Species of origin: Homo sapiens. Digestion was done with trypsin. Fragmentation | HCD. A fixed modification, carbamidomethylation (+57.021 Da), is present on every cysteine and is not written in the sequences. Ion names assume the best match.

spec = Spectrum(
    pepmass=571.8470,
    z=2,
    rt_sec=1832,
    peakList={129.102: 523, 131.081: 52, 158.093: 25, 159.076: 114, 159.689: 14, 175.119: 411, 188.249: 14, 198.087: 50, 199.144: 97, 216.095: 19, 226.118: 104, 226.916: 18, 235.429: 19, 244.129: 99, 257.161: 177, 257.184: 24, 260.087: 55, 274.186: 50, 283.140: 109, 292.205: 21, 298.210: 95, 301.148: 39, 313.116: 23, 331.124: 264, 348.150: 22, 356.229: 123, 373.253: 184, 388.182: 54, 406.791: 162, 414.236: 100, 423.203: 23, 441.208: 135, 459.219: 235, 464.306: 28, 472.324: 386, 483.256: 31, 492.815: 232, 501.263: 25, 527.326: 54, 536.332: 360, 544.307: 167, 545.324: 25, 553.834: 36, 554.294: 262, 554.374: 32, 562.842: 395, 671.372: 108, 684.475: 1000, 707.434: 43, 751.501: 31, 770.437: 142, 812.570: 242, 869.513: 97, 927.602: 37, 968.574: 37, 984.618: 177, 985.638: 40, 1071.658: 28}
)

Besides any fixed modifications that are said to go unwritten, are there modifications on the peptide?
None to report.

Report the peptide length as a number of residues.
11 amino acid residues.

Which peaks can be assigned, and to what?
- 131.08: a2
- 158.09: y1-NH3
- 159.08: b2
- 175.12: y1
- 198.09: b3-H2O
- 199.14: int(VV)
- 216.10: b3
- 244.13: int(DK)
- 257.16: y2-NH3
- 260.09: int(SGD)
- 274.19: y2
- 298.21: int(VVV)
- 301.15: int(GDK)
- 313.12: b4-H2O
- 331.12: b4
- 356.23: y3-NH3
- 373.25: y3
- 388.18: int(SGDK)
- 406.79: y7²⁺
- 414.24: int(GDKI)
- 441.21: b5-H2O
- 459.22: b5
- 464.31: y8²⁺
- 472.32: y4
- 492.82: y9²⁺
- 527.33: y10-H2O²⁺
- 536.33: y10²⁺
- 554.29: b6-H2O
- 554.37: y5-NH3
- 562.84: precursor-H2O²⁺
- 671.37: b7
- 684.48: y6
- 770.44: b8
- 812.57: y7
- 869.51: b9
- 927.60: y8
- 968.57: b10
- 984.62: y9
- 1071.66: y10

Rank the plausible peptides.
ASGDKIVVVVR (0.99)

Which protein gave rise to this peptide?
Syntenin-2 (SDCBP2, Q9H190), residues 175 to 185.

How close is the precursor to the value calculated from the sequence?
m/z (calc) = 571.8482; error = -2.2 ppm.